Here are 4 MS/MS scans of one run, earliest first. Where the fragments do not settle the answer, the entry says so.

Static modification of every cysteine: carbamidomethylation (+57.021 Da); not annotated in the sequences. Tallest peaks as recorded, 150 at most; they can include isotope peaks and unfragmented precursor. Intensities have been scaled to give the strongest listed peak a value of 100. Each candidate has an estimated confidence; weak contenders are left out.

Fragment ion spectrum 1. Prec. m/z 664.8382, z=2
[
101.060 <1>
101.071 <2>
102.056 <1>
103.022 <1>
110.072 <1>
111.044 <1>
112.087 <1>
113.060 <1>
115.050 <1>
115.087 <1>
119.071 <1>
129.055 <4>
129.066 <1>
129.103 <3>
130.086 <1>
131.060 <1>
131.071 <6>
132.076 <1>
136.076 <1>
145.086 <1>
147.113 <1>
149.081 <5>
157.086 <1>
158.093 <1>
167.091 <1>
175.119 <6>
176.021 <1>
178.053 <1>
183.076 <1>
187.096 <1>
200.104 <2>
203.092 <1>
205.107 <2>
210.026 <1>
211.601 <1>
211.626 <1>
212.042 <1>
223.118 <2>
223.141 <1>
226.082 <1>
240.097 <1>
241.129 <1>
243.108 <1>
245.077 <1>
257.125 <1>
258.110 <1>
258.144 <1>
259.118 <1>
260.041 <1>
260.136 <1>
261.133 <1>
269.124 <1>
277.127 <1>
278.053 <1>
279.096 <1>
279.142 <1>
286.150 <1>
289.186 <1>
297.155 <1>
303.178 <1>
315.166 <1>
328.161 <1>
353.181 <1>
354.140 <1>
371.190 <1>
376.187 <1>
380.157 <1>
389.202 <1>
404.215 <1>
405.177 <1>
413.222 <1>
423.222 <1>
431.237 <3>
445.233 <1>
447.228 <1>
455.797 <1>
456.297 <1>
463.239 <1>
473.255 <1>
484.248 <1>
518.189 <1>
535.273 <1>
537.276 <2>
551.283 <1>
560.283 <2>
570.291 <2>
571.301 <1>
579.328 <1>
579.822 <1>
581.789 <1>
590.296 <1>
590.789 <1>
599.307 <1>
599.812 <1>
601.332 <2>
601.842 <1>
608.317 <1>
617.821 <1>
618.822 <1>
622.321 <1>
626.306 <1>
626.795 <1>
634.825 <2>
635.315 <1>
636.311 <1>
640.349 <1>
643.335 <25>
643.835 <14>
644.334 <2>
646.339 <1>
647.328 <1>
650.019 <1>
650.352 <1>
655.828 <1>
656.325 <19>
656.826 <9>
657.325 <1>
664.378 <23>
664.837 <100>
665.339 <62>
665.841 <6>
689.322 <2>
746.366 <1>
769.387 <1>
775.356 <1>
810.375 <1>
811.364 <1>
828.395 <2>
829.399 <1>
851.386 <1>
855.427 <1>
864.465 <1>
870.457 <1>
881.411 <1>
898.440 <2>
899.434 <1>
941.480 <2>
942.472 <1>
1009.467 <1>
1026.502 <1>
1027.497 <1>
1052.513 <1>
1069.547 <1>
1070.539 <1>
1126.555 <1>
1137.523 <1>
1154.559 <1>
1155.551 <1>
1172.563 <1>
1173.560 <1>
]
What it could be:
#1 [Carbamyl]-AQQLREEQQR: probable, 85%
Labelled peaks: {"101.071": "Imm-Q", "102.056": "Imm-E", "112.087": "Imm-R-NH3", "115.050": "b1+", "158.093": "y1-NH3+", "175.119": "y1+", "226.082": "b2-NH3+", "243.108": "b2+", "286.150": "y2-NH3+", "303.178": "y2+", "354.140": "b3-NH3+", "431.237": "y3+", "484.248": "b4+", "535.273": "y8-NH3++", "560.283": "y4+", "599.307": "y9-NH3++", "599.812": "y9-NH3++ isotope", "640.349": "b5+", "655.828": "prec-H2O++", "656.325": "prec-NH3++", "656.826": "prec-NH3++ isotope", "657.325": "prec-NH3++ 2nd isotope", "664.837": "prec++", "665.339": "prec++ isotope", "665.841": "prec++ 2nd isotope", "689.322": "y5+", "828.395": "y6-NH3+", "829.399": "y6-NH3+ isotope", "881.411": "b7-NH3+", "898.440": "b7+", "941.480": "y7-NH3+", "1009.467": "b8-NH3+", "1026.502": "b8+", "1027.497": "b8+ isotope", "1069.547": "y8-NH3+", "1126.555": "a9+", "1137.523": "b9-NH3+", "1154.559": "b9+"}

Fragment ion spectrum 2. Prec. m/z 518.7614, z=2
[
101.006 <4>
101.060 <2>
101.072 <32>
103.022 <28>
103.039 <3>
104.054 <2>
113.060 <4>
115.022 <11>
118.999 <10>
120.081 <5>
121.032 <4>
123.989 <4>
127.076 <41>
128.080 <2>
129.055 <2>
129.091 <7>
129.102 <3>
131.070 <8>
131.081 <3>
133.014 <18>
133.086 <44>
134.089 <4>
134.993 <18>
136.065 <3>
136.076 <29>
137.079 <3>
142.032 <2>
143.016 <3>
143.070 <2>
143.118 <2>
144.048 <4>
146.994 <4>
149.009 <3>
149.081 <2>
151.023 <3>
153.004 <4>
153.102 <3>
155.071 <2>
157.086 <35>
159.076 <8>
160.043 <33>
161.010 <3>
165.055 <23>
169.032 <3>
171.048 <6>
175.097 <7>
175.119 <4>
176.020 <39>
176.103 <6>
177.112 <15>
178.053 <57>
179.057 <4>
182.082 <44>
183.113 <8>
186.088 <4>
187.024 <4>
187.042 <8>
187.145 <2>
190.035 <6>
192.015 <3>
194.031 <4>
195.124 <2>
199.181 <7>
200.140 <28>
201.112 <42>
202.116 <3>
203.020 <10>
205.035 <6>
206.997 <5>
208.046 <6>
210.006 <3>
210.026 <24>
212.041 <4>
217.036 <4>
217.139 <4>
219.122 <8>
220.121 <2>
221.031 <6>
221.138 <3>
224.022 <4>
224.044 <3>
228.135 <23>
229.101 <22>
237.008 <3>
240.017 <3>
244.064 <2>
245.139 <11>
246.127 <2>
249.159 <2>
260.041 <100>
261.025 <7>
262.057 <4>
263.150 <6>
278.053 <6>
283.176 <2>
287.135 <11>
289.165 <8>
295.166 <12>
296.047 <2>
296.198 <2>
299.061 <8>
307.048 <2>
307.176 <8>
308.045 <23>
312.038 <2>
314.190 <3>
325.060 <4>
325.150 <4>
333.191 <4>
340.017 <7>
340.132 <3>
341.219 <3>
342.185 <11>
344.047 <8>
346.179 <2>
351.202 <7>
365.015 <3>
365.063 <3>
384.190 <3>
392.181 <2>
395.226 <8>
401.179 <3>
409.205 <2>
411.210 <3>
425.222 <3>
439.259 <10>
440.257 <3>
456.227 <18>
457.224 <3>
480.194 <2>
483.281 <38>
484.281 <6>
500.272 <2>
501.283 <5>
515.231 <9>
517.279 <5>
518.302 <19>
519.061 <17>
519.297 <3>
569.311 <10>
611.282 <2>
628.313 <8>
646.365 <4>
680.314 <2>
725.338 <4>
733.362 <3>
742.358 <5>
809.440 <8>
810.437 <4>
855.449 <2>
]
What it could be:
#1 TGQPMINLY: likely, 80%
Labelled peaks: {"101.072": "Imm-Q", "104.054": "Imm-M", "131.081": "a2+", "136.076": "Imm-Y", "137.079": "Imm-Y isotope", "159.076": "b2+", "182.082": "y1+", "287.135": "b3+", "295.166": "y2+", "384.190": "b4+", "392.181": "y3-NH3+", "409.205": "y3+", "515.231": "b5+", "611.282": "b6-NH3+", "628.313": "b6+", "733.362": "y6-NH3+", "742.358": "b7+", "855.449": "b8+"}

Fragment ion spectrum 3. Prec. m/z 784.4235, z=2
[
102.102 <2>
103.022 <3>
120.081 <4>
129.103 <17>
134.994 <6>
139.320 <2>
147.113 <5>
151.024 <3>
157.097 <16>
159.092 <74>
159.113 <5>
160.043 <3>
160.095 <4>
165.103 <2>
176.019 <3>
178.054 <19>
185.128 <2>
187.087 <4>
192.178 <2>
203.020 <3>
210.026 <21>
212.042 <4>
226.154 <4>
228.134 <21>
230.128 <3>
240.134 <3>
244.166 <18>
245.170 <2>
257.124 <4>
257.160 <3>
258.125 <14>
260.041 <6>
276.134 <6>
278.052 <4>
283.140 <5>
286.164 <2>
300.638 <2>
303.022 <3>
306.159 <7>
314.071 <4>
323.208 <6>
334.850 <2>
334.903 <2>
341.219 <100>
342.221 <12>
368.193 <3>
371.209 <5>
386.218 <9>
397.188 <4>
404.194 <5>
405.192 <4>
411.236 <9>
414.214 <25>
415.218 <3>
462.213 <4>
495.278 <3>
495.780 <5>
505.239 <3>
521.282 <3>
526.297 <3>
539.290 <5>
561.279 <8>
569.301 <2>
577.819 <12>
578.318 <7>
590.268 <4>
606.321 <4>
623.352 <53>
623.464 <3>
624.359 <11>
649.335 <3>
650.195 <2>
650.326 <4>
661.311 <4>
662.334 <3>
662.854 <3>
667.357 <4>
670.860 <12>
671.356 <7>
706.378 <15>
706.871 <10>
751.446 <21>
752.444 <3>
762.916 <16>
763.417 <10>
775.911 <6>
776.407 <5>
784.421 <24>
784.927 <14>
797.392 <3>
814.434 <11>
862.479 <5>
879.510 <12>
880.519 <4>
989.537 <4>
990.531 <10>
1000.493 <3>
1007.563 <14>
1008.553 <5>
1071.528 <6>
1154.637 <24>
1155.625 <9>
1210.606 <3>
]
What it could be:
#1 [Carbamyl]-LAWFQQKPGQPPK: probable, 85%
Labelled peaks: {"120.081": "Imm-F", "129.103": "a1+", "147.113": "y1+", "157.097": "b1+", "159.092": "Imm-W", "160.095": "Imm-W isotope", "226.154": "y2-H2O+", "228.134": "b2+", "230.128": "int AW-CO", "244.166": "y2+", "245.170": "y2+ isotope", "257.124": "int QQ", "257.160": "int QK", "258.125": "int AW", "276.134": "int FQ", "283.140": "int PGQ", "323.208": "y3-H2O+", "341.219": "y3+", "342.221": "y3+ isotope", "386.218": "a3+", "404.194": "int FQQ", "405.192": "int AWF", "411.236": "int QKPG", "414.214": "b3+", "415.218": "b3+ isotope", "462.213": "int WFQ", "526.297": "y5+", "561.279": "b4+", "569.301": "y10-NH3++", "577.819": "y10++", "578.318": "y10++ isotope", "606.321": "y6-NH3+", "623.352": "y6+", "624.359": "y6+ isotope", "670.860": "y11++", "671.356": "y11++ isotope", "706.378": "y12++", "751.446": "y7+", "752.444": "y7+ isotope", "775.911": "prec-NH3++", "776.407": "prec-NH3++ isotope", "784.421": "prec++", "784.927": "prec++ isotope", "862.479": "y8-NH3+", "879.510": "y8+", "880.519": "y8+ isotope", "990.531": "y9-NH3+", "1007.563": "y9+", "1154.637": "y10+", "1210.606": "b10-NH3+"}

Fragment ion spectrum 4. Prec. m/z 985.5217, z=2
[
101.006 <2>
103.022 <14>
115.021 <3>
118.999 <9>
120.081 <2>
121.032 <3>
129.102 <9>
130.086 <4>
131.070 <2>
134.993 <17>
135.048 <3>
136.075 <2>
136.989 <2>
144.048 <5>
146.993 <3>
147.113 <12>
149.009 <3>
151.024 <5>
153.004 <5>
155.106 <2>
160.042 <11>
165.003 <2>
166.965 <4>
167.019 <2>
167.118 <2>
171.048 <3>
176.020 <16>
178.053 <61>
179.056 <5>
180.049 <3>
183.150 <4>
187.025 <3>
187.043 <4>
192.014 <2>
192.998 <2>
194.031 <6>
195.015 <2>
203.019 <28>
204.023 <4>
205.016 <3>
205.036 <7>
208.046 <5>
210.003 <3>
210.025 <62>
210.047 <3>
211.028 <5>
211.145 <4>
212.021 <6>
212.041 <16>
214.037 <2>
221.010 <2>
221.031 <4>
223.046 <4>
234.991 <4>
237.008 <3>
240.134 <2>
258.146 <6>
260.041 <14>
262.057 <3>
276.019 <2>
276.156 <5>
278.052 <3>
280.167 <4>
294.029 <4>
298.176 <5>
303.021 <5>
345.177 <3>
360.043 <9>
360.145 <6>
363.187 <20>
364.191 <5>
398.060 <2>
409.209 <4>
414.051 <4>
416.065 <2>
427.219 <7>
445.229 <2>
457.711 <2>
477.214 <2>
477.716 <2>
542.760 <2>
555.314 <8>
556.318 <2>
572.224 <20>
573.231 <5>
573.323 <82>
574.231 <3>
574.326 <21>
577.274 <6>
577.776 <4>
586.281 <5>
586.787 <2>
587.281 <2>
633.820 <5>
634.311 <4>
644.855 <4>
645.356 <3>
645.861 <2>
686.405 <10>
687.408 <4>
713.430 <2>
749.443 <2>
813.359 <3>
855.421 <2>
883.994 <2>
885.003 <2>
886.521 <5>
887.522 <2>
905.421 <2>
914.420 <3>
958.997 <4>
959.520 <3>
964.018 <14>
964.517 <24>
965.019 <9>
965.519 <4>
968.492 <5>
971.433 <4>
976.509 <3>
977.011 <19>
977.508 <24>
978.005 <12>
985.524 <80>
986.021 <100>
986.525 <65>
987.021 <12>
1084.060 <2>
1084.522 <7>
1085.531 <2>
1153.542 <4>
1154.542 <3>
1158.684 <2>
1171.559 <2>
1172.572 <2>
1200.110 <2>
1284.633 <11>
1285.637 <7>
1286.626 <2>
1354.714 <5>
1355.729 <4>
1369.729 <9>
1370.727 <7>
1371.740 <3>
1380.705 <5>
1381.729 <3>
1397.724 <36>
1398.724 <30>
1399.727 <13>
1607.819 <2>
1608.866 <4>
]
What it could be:
#1 [Carbamyl]-CRPDQLTGLSLLPLSEK: likely, 75%
Labelled peaks: {"129.102": "y1-H2O+", "130.086": "y1-NH3+", "147.113": "y1+", "258.146": "y2-H2O+", "276.156": "y2+", "280.167": "int PLS-H2O", "298.176": "int PLS", "345.177": "y3-H2O+", "360.145": "b2+", "363.187": "y3+", "364.191": "y3+ isotope", "427.219": "int PLSE", "477.214": "b8-H2O++", "477.716": "b8-NH3++", "542.760": "b9++", "555.314": "y5-H2O+", "556.318": "y5-H2O+ isotope", "572.224": "b4+", "573.231": "b4+ isotope", "573.323": "y5+", "574.231": "b4+ 2nd isotope", "574.326": "y5+ isotope", "577.274": "b10-H2O++", "577.776": "b10-H2O++ isotope", "586.281": "b10++", "586.787": "b10++ isotope", "633.820": "b11-H2O++", "634.311": "b11-NH3++", "686.405": "y6+", "687.408": "y6+ isotope", "813.359": "b6+", "883.994": "y16++", "886.521": "y8+", "887.522": "y8+ isotope", "914.420": "b7+", "971.433": "b8+", "976.509": "prec-H2O++", "977.011": "prec-NH3++", "977.508": "prec-NH3++ isotope", "978.005": "prec-NH3++ 2nd isotope", "985.524": "prec++", "986.021": "prec++ isotope", "986.525": "prec++ 2nd isotope", "987.021": "prec++ 3rd isotope", "1084.522": "b9+", "1085.531": "b9+ isotope", "1153.542": "b10-H2O+", "1154.542": "b10-H2O+ isotope", "1171.559": "b10+", "1172.572": "b10+ isotope", "1284.633": "b11+", "1285.637": "b11+ isotope", "1369.729": "a12+", "1370.727": "a12+ isotope", "1371.740": "a12+ 2nd isotope", "1380.705": "b12-NH3+", "1397.724": "b12+", "1398.724": "b12+ isotope", "1399.727": "b12+ 2nd isotope"}

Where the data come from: Species sampled: Homo sapiens. The sample: treatment: anti-DDX4 immunoprecipitation; extract: immunoprecipitate. The proteins were cleaved with trypsin. Acquisition: HCD on LTQ Orbitrap Elite.